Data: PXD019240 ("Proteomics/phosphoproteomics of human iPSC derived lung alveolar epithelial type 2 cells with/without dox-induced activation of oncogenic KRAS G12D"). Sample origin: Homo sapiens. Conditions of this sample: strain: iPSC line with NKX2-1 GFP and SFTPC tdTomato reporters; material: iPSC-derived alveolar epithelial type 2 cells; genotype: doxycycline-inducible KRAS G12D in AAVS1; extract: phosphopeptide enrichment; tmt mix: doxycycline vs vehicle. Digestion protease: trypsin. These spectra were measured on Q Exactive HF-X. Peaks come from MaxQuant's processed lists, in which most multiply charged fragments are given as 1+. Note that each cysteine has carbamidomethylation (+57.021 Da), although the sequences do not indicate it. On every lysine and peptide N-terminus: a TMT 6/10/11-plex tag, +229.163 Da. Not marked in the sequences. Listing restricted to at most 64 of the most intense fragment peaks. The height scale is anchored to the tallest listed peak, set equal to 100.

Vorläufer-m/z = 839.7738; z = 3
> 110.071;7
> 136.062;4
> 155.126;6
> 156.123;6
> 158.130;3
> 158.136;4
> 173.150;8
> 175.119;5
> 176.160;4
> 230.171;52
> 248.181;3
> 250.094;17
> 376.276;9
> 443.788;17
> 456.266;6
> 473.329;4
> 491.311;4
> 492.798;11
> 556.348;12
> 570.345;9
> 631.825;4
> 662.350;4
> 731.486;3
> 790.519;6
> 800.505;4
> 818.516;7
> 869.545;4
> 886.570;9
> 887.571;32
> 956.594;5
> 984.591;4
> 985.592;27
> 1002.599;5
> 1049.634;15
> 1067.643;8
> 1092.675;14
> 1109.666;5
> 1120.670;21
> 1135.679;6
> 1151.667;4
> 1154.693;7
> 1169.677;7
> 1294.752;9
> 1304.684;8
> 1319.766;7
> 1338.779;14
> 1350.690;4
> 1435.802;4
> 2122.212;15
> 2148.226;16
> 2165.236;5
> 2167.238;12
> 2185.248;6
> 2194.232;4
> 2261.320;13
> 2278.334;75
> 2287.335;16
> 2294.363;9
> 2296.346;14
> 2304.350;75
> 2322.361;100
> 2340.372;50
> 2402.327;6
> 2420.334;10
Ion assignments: 376.28 y1 +K; 886.57 y6; 443.79 y6^2; 731.49 b3 +SGK; 818.52 b4 +S; 1002.60 b6 +PS; 869.55 y6-NH3; 800.51 b4-H2O; 984.59 b6-H2O; 492.80 b6-H2O^2; 790.52 a4; 230.17 tag ion
Top candidate: SGKSPSPS(+79.97)PTS(+79.97)PGSLRK
How sure: long shot
Close rivals: SGKSPS(+79.97)PSPTS(+79.97)PGSLRK (long shot); SGKSPS(+79.97)PS(+79.97)PTSPGSLRK (long shot); SGKSPSPSPT(+79.97)S(+79.97)PGSLRK (long shot)
Observed mass: 2516.300 Da